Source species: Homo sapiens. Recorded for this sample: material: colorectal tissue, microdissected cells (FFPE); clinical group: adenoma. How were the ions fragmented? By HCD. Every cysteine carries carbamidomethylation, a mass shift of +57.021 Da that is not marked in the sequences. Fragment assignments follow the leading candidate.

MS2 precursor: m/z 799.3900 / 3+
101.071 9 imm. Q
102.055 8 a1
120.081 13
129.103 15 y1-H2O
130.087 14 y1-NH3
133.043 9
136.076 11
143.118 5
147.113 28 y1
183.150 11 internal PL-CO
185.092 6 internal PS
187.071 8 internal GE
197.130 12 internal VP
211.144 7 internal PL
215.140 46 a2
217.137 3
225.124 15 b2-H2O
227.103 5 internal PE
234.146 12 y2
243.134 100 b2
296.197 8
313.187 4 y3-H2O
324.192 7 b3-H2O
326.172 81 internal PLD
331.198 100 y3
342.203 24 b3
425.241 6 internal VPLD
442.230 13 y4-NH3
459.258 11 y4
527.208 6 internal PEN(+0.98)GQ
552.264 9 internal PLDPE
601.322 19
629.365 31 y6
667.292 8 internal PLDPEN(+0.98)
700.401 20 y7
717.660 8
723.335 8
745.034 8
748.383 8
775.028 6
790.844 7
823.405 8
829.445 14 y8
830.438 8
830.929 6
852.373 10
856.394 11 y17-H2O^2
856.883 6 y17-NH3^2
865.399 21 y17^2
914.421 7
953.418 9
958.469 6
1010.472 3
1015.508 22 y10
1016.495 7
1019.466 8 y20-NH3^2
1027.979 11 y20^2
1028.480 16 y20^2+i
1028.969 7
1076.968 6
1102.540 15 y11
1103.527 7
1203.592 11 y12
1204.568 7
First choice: ELVPLDPEN(+0.98)GQTSGEEAGLQPSK
Conf.: 90%
Also possible: ELVPLDPENGQ(+0.98)TSGEEAGLQPSK (prob. 10%)
Modified residues: deamidation on N9 | Calculated monoisotopic mass: 2395.1391 Da | Mass error: +3.8 ppm | Cleavages seen: 13 of 22 | Protein: Ribosomal protein S6 kinase alpha-1 (RPS6KA1, Q15418)